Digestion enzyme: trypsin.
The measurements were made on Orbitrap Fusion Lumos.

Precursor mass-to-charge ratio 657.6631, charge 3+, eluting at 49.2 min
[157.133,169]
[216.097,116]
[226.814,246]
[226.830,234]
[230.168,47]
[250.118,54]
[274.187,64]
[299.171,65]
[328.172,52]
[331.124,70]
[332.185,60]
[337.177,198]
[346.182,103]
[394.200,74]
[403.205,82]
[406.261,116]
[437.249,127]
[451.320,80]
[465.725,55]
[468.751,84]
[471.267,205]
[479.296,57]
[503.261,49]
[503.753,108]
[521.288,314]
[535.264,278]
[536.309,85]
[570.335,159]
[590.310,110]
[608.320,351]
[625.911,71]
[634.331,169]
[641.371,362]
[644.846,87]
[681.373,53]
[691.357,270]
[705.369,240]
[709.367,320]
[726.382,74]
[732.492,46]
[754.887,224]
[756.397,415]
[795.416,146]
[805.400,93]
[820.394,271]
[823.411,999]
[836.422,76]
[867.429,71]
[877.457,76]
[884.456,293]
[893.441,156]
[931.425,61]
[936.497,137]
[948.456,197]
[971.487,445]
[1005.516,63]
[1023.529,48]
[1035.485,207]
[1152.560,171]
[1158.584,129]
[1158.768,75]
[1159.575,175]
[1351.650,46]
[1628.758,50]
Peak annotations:
mz,ion
216.097,internal-TN
274.187,y2+
331.124,internal-SQD
406.261,b1+
465.725,y8-H2O++
471.267,y4-CH4SO+
521.288,b2+
535.264,y4+
570.335,y5-CH4SO+
590.310,b3-H2O+
608.320,b3+
634.331,y5+
641.371,y6-CH4SO+
681.373,a4+
691.357,b4-H2O+
705.369,y6+
709.367,b4+
756.397,y7-CH4SO+
795.416,a5+
805.400,b5-H2O+
820.394,y7+
823.411,b5+
884.456,y8-CH4SO+
931.425,y8-NH3+
936.497,b6+
948.456,y8+
971.487,y9-CH4SO+
1005.516,b7-H2O+
1023.529,b7+
1035.485,y9+
Hits:
1. [TMTpro]-TDSTNLSQDAVNM[Oxidation]VR 99%
Modifications: a TMTpro tag on the N-terminus and oxidation on M13
Elemental formula: C73[13C]7H136N22[15N]2O31S
Error: -1.3 ppm
Matched intensity: 65%
Cleavages seen: 12 of 14
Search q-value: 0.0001
Measured neutral mass: 1969.967 Da